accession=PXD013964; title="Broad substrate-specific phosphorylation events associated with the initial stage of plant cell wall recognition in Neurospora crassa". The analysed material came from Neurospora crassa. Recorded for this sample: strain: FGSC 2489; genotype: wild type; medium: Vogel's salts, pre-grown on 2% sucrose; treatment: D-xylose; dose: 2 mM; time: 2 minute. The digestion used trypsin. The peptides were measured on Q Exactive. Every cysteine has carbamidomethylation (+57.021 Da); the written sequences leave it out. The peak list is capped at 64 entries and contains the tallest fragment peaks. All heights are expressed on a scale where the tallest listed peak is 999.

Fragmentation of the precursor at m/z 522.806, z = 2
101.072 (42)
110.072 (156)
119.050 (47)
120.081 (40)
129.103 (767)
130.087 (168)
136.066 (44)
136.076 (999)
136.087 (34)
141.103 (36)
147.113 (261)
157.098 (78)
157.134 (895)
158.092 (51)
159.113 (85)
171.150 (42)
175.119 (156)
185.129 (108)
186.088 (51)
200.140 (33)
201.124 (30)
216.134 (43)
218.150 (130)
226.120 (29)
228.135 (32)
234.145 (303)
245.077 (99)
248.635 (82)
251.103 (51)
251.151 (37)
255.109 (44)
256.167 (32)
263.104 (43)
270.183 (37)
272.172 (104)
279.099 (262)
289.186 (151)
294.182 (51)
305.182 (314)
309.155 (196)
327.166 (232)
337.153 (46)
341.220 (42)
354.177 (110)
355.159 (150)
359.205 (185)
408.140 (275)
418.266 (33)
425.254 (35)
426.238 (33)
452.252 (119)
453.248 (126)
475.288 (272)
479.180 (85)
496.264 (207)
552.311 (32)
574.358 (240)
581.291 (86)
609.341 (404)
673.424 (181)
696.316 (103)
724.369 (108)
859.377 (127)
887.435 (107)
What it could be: {"QGSVVVGIASK": "99%"}
Calculated mass: 1043.5975 Da
Backbone bonds with an ion: 8 of 10
Protein match: Proteasome subunit alpha type (pca-6, Q1K6X9)
Location: 31-41
Precursor neutral mass: 1043.597 Da
Peak assignments:
147.113	y1
234.145	y2
305.182	y3
418.266	y4
475.288	y5
574.358	y6
673.424	y7
186.088	b2
129.103	y1-H2O
130.087	y1-NH3
216.134	y2-H2O
255.109	b3-H2O
354.177	b4-H2O
355.159	b4-NH3
453.248	b5-H2O
552.311	b6-H2O
609.341	b7-H2O
101.072	a1
158.092	a2
256.167	int(VVG)
270.183	int(VGI)
341.220	int(VGIA)